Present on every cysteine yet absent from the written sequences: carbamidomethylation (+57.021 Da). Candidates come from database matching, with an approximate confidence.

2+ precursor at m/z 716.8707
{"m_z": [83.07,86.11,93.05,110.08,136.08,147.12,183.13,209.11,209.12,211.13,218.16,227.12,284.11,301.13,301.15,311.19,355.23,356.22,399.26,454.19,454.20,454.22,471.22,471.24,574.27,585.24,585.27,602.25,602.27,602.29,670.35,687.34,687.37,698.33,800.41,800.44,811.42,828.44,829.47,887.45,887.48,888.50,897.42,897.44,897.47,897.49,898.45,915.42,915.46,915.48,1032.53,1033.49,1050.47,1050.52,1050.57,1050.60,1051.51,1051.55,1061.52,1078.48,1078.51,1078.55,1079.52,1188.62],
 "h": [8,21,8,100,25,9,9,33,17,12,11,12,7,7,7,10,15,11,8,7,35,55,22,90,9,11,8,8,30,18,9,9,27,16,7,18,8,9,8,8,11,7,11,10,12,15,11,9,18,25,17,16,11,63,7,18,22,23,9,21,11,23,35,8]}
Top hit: RAGADMIISYHAK
Confidence: probable, 90%
Chemical formula: C62H101N19O18S
Calculated mass: 1431.7293 Da
Intensity explained: 24%
Cleavages seen: 5 of 12
Protein's organism: Helicobacter pylori
Neutral mass: 1431.727 Da
What each peak is: 471.24 b5; 454.20 b5-NH3; 602.27 b6; 915.48 b9; 1078.55 b10; 698.33 b7-NH3; 897.47 b9-H2O; 585.24 b6-NH3; 898.45 b9-NH3; 1061.52 b10-NH3; 828.44 b8; 811.42 b8-NH3

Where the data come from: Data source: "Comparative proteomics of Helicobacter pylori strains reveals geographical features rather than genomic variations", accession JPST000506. Sample details: organism: Helicobacter pylori. The digestion used trypsin.